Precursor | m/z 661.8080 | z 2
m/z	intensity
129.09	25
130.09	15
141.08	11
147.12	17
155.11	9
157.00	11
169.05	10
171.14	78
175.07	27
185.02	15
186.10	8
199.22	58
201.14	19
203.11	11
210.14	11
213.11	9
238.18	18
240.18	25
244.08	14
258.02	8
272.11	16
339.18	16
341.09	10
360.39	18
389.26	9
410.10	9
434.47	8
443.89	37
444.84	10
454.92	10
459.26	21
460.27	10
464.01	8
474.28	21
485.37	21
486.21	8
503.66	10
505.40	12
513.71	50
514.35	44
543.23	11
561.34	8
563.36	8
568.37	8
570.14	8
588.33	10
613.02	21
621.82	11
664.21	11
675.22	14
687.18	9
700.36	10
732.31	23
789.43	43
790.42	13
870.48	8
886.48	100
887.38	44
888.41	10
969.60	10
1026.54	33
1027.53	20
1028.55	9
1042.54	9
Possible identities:
1. VVGT[Phospho]PGGSEVGQR, high
Mods: phosphorylation on T4
Calculated mass: 1321.6027 Da
Error: -1.0 ppm
Species: Mus musculus
Observed mass: 1321.601 Da
Residues the ladder does not order: G3-T4, G7-S8, V10-Q12
Fragment ions: 171.14: a2, 175.07: y1, 199.22: b2, 238.18: b3-H2O, 339.18: b4-H3PO4, 443.89: y9²⁺, 459.26: y4, 513.71: y11-H3PO4²⁺, 588.33: y5, 613.02: p-H3PO4²⁺, 732.31: y7, 789.43: y8, 790.42: y8 isotope, 886.48: y9, 887.38: y9 isotope, 969.60: y10-H3PO4, 1026.54: y11-H3PO4, 1027.53: y11-H3PO4 isotope

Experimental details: Sample organism: Mus musculus. The mass spectrometer used for acquisition was Orbitrap Fusion Lumos. MS2 resolution: low (0.5 m/z tolerance).